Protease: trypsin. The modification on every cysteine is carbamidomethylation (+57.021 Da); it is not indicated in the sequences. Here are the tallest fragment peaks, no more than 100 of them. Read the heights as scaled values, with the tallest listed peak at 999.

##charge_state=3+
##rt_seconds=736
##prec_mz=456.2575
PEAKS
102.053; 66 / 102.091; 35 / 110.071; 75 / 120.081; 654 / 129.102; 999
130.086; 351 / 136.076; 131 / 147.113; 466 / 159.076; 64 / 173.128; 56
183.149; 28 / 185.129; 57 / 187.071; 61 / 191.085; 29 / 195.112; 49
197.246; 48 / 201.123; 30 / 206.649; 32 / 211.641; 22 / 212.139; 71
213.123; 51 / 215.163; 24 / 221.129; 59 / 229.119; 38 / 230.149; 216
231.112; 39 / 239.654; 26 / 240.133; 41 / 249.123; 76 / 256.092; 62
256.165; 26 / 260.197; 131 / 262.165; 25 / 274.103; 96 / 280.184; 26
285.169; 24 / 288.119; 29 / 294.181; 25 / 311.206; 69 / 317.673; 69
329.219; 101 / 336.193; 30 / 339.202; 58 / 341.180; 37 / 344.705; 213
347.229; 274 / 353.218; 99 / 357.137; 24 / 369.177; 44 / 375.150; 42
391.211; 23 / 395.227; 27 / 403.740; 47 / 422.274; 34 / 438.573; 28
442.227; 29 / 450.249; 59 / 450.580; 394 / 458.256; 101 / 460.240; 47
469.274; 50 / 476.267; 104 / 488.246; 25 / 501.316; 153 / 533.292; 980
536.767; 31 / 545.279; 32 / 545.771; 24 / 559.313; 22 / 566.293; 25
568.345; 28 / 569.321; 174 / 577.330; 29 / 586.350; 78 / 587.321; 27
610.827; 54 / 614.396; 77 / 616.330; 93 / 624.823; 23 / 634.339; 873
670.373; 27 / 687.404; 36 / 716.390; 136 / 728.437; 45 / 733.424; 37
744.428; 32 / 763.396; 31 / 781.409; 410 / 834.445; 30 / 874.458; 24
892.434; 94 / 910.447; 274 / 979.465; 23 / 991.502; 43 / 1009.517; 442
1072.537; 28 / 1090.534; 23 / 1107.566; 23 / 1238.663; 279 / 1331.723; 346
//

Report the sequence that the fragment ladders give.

A neutral mass of 1365.751 Da follows from the precursor at m/z 456.2575 with charge 3+.

Stepping through the y ions from the C-terminus, beginning from water plus a proton (19.018):
y1 147.113: +128.095 = K
y2 260.197: +113.084 = L/I
y3 347.229: +87.032 = S
y4 476.267: +129.038 = E
y5 533.292: +57.025 = G
y6 634.339: +101.047 = T
y7 781.409: +147.070 = F
y8 910.447: +129.038 = E
y9 1009.517: +99.070 = V
y11 1238.663: +229.146 = maybe K + T; order not shown
From the final y ion to the whole peptide (MH+): 128.09 = K

The b-ion series, read from the N-terminus, with a start of 1.007 (one proton):
b2 230.149: +229.142 = maybe K + T; order not shown
b? 586.350: +356.201 = a stretch that the mass alone does not identify
b? 733.424: +147.074 = F
b? 1107.566: +374.142 = a stretch that the mass alone does not identify
Delta (MH+ - H2O - last b): 241.18 = maybe K + L/I; order not shown

Joining the ladders at b 230.149 and y 1238.663: 101.05 = T
Joining the ladders at b 230.149 and y 1009.517: 128.10 = K

The matching sequence is KTKVEFTGESLK, which has a calculated mass of 1365.750 Da. The masses do not tell L from I, so that choice is not read from the ladders.

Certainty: secure, 99%
Peak annotations: 120.081 immonium F; 129.102 y1-H2O+; 130.086 y1-NH3+; 147.113 y1+; 159.076 int. TG; 173.128 int. SL-CO; 187.071 int. GE; 201.123 int. SL; 212.139 b2-H2O+; 213.123 b2-NH3+; 221.129 int. FT-CO; 229.119 int. VE; 230.149 b2+; 231.112 int. FT-H2O; 249.123 int. FT; 256.092 int. GES-H2O; 260.197 y2+; 274.103 int. GES; 285.169 b5-NH3++; 288.119 int. TGE; 317.673 y6++; 329.219 y3-H2O+; 347.229 y3+; 375.150 int. TGES; 391.211 y7++; 450.249 parent-H2O+++; 450.580 parent-NH3+++; 458.256 y4-H2O+; 476.267 y4+; 533.292 y5+; 545.279 b10-H2O++; 545.771 b10-NH3++; 568.345 b5-H2O+; 586.350 b5+; 610.827 b11++; 616.330 y6-H2O+; 634.339 y6+; 716.390 b6-NH3+; 733.424 b6+; 763.396 y7-H2O+; 781.409 y7+; 874.458 b8-NH3+; 892.434 y8-H2O+; 910.447 y8+; 991.502 y9-H2O+; 1009.517 y9+; 1090.534 b10-NH3+; 1107.566 b10+; 1238.663 y11+